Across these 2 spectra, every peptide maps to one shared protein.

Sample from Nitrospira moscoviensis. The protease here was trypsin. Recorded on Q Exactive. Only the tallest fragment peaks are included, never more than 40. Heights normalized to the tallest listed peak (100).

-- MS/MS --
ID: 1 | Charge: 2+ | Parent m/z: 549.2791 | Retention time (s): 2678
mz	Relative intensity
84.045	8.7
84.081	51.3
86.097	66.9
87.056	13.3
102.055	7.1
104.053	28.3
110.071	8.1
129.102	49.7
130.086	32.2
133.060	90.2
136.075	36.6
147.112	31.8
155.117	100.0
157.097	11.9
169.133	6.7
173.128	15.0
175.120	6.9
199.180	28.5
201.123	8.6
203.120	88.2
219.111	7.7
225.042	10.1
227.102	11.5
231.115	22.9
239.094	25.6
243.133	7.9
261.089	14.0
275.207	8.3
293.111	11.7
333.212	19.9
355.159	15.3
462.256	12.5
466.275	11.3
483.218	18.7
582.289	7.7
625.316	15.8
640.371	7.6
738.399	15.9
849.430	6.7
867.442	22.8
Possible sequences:
  VMELYESVK (confident)
Peak labels: 203.120 (a2), 86.097 (Imm-L/I), 84.081 (Imm-K-NH3), 129.102 (y1-H2O), 136.075 (Imm-Y), 130.086 (y1-NH3), 147.112 (y1), 104.053 (Imm-M), 231.115 (b2), 867.442 (y7), 333.212 (y3), 738.399 (y6), 625.316 (y5), 261.089 (int(ME)), 462.256 (y4), 293.111 (int(YE)), 84.045 (Imm-E-H2O), 243.133 (int(EL)), 102.055 (Imm-E), 849.430 (y7-H2O)

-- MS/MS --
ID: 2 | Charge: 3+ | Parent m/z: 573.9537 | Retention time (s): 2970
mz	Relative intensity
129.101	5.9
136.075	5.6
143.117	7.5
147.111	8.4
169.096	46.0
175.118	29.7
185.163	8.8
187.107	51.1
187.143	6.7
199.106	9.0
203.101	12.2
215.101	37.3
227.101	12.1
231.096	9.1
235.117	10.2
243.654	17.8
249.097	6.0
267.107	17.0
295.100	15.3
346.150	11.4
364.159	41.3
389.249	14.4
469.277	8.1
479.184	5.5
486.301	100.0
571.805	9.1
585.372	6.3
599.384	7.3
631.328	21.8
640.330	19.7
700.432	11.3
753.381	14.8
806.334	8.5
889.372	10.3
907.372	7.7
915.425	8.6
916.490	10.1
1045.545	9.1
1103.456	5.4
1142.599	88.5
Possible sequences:
  VDPEHPESETLPTLR (confident)
Peak labels: 486.301 (y4), 1142.599 (y10), 187.107 (a2), 364.159 (int(PEH)), 215.101 (b2), 175.118 (y1), 631.328 (y11-H2O++), 640.330 (y11++), 243.654 (y4++), 267.107 (int(EH)), 753.381 (y13++), 389.249 (y3), 203.101 (int(ET-CO)), 227.101 (int(PE)), 346.150 (int(PEH-H2O)), 700.432 (y6), 235.117 (int(HP)), 1045.545 (y9), 231.096 (int(ET)), 571.805 (y10++), 199.106 (int(PT)), 469.277 (y4-NH3), 599.384 (y5), 249.097 (int(EH-H2O)), 479.184 (int(DPEH)), 1103.456 (b10-H2O)

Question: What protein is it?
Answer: NADH-quinone oxidoreductase subunit D (nuoD, A0A0K2G6W7).

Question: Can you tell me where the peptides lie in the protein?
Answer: VDPEHPESETLPTLR (13-27), VMELYESVK (285-293).

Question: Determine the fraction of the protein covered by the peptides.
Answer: 24 of 414 residues covered (6%).